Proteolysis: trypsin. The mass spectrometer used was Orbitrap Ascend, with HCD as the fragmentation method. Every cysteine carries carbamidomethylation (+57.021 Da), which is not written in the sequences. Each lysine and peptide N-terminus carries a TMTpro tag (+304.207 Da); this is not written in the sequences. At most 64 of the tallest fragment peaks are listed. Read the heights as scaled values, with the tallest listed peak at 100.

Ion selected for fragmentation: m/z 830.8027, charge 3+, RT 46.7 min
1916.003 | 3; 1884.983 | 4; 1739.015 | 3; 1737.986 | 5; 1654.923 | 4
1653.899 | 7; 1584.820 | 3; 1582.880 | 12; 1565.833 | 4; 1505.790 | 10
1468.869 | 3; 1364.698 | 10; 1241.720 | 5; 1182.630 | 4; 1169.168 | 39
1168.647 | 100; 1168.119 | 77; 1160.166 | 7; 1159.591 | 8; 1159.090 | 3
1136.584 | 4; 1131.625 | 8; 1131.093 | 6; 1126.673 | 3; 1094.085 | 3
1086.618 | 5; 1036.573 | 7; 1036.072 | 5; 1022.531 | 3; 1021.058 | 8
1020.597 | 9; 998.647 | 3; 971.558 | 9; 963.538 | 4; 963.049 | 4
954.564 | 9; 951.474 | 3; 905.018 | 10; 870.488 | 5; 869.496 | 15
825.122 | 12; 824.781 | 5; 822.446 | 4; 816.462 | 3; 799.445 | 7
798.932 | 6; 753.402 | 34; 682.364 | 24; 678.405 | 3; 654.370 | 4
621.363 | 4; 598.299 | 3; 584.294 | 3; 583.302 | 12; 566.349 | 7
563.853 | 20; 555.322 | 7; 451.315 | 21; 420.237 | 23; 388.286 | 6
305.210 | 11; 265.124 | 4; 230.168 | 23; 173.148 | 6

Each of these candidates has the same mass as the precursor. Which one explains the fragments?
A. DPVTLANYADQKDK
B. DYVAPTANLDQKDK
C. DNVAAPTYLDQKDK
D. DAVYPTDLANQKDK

Answer: B
Matched b and y ion counts: 10 for A, 20 for B, 11 for C and 11 for D.

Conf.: very strong, 99%
Labelled peaks:
tag ion: 305.210
b1: 420.237
y1: 451.315
y4^2: 563.853
y2: 566.349
b2: 583.302
y5^2: 621.363
a3: 654.370
b3: 682.364
b4: 753.402
precursor-H2O^3: 824.781
precursor-NH3^3: 825.122
y10^2: 869.496
y11^2: 905.018
y12^2: 954.564
b12^2: 963.049
y3: 998.647
b7: 1022.531
y13^2: 1036.072
y13^2 M+1: 1036.573
b8: 1136.584
y5: 1241.720
b10: 1364.698
y7: 1468.869
y10: 1737.986